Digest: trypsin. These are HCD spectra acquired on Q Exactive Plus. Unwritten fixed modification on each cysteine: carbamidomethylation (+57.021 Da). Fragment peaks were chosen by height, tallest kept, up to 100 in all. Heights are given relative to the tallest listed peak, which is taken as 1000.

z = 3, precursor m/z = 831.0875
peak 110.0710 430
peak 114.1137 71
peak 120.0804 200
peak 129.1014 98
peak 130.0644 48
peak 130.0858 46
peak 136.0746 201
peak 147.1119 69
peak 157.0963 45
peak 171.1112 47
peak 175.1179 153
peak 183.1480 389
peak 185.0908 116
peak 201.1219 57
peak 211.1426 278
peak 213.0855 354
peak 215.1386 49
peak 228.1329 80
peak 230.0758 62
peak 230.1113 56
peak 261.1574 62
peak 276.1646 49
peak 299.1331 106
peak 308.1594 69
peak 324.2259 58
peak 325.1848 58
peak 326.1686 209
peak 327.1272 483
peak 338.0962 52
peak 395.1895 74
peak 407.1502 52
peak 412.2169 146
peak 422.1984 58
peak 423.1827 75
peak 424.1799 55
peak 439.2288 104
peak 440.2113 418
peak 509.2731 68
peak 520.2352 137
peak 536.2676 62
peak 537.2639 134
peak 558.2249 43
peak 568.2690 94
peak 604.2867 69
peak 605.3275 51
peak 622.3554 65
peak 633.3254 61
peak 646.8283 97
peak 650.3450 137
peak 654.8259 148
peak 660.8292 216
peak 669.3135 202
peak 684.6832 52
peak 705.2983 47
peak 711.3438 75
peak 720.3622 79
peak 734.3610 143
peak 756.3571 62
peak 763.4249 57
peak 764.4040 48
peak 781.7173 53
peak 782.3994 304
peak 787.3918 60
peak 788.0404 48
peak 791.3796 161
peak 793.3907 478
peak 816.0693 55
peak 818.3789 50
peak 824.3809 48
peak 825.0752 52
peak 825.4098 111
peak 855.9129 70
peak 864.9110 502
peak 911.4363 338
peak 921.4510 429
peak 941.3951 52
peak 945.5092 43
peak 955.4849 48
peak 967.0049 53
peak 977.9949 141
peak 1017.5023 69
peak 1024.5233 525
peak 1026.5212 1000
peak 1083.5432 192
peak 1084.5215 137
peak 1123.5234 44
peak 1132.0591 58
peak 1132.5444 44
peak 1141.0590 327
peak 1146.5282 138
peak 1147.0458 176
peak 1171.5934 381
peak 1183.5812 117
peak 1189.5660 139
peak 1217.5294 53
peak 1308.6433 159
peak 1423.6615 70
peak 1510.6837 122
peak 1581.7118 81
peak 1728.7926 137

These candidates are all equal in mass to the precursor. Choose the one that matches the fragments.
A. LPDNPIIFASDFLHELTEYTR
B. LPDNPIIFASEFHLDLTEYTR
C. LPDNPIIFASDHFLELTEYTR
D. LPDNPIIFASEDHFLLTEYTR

C, peptide LPDNPIIFASDHFLELTEYTR. Matched b and y ion counts: 26 for A, 22 for B, 30 for C and 22 for D.

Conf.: 99%
Peak assignments:
mz,ion
110.0710,imm. H
120.0804,imm. F
136.0746,imm. Y
175.1179,y(1)
183.1480,a(2)
185.0908,PD-CO internal
211.1426,b(2)
213.0855,PD internal
215.1386,LT internal
230.0758,DN internal
261.1574,IF internal
276.1646,y(2)
308.1594,b(3)-H2O
324.2259,PII internal
325.1848,NPI internal
326.1686,b(3)
327.1272,PDN internal
412.2169,a(4)
422.1984,b(4)-H2O
423.1827,b(4)-NH3
424.1799,PDNP internal
439.2288,y(3)
440.2113,b(4)
520.2352,b(5)-NH3
537.2639,b(5)
568.2690,y(4)
622.3554,a(6)
633.3254,b(6)-NH3
650.3450,b(6)
654.8259,y(10)^2
660.8292,b(12)^2
669.3135,y(5)
734.3610,b(13)^2
763.4249,b(7)
782.3994,y(6)
791.3796,y(13)^2
793.3907,y(20)^3
825.0752,parent-H2O^3
825.4098,parent-NH3^3
855.9129,y(14)-H2O^2
864.9110,y(14)^2
911.4363,y(7)
921.4510,y(15)^2
977.9949,y(16)^2
1017.5023,y(17)-H2O^2
1024.5233,y(8)
1026.5212,y(17)^2
1083.5432,y(18)^2
1132.0591,y(19)-H2O^2
1132.5444,y(19)-NH3^2
1141.0590,y(19)^2
1171.5934,y(9)
1183.5812,b(11)
1189.5660,y(20)^2
1308.6433,y(10)
1423.6615,y(11)
1728.7926,y(14)